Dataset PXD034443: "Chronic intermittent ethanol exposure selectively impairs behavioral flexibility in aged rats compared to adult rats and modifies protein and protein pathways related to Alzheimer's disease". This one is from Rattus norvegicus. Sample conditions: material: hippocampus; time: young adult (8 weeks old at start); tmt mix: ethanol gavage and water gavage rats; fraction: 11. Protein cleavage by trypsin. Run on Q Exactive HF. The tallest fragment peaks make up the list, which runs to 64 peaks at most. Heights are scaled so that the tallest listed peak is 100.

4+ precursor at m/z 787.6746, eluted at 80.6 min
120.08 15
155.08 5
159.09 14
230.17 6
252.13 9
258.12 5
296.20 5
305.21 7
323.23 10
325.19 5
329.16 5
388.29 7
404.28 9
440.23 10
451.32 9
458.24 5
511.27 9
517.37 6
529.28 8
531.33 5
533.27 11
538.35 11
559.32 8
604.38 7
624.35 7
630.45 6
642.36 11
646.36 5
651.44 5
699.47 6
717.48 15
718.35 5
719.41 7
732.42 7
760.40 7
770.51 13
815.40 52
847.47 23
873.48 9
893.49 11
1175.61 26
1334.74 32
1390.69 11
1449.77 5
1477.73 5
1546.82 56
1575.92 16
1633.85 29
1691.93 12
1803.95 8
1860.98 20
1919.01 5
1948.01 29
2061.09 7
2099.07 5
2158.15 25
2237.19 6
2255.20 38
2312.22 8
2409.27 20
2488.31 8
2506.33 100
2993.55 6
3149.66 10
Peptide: LSLWAAPPGPPLSGGLSPDSK[+304.2071]PGGAPSSSR
Estimated confidence: secure
Elemental formula: C134[13C]7H224N36[15N]2O43; Precursor mass error: +0.3 ppm; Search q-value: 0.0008; Protein: Arf-GAP with GTPase, ANK repeat and PH domain-containing protein 2 (Agap2, Q8CGU4); Species: Rattus norvegicus; Precursor neutral mass: 3146.669 Da
Explained peaks:
155.08	int. PG
159.09	immonium W
252.13	int. PPG
258.12	int. WA
296.20	b3-H2O
305.21	cleaved tag
329.16	int. WAA
458.24	int. SLWA
533.27	y5
559.32	int. PPGPPL
624.35	y10++
642.36	b6
718.35	y8
732.42	int. PDSK[+304.2071]
815.40	y9
893.49	b9
1334.74	y11
1449.77	y12
1546.82	y13
1633.85	y14
1803.95	y16
1860.98	y17
1948.01	y18
2061.09	y19
2158.15	y20
2237.19	y21-H2O
2255.20	y21
2312.22	y22
2409.27	y23
2488.31	y24-H2O
2506.33	y24